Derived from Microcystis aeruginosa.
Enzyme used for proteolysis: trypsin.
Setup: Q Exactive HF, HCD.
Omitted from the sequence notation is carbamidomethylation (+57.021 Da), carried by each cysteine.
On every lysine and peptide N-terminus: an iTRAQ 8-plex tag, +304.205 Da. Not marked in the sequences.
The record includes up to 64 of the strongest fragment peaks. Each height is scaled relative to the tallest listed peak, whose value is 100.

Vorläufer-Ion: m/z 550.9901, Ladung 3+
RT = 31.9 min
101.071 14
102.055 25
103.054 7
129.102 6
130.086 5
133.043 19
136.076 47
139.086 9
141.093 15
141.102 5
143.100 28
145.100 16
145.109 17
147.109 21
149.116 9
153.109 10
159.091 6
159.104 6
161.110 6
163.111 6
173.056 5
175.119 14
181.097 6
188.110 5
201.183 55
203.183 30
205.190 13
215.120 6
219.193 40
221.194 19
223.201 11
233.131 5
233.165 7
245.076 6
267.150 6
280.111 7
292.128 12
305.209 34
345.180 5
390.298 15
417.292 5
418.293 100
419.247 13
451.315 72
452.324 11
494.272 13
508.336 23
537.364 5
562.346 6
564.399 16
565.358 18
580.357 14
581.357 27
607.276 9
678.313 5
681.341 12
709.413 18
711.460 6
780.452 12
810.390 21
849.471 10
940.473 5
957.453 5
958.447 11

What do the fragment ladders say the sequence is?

Taking the precursor at m/z 550.9901 with its charge of 3+, we get a neutral mass of 1649.948 Da.

Series: y; read from: C-terminus; start: water plus a proton (19.018):
y1 451.315: +432.297 = K(+304.21)
y2 564.399: +113.084 = L/I
y3 711.460: +147.061 = F
Step from the last y ion to MH+: 939.50 = an unread stretch

b ladder (N-terminus first), start = proton (1.007):
b1 418.293: +417.286 = L/I with the terminal +304.21
b2 581.357: +163.064 = Y
b3 709.413: +128.056 = Q
b4 780.452: +71.039 = A
b5 940.473: +160.021 = C(+57.02)
Whole peptide (MH+, less water) minus the last b ion: 692.47 = an unread stretch

For the matched peptide, IYQACFLK, the calculated mass is 1649.942 Da. Note that the steps do not separate L from I.

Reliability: 90%
Peak labels: y1 (451.315); y2 (564.399); y3 (711.460); b1 (418.293); b2 (581.357); b3 (709.413); b4 (780.452); b5 (940.473); a1 (390.298); Imm-Q (101.071); Imm-C(cam) (133.043); Imm-Y (136.076); tag ion (305.209)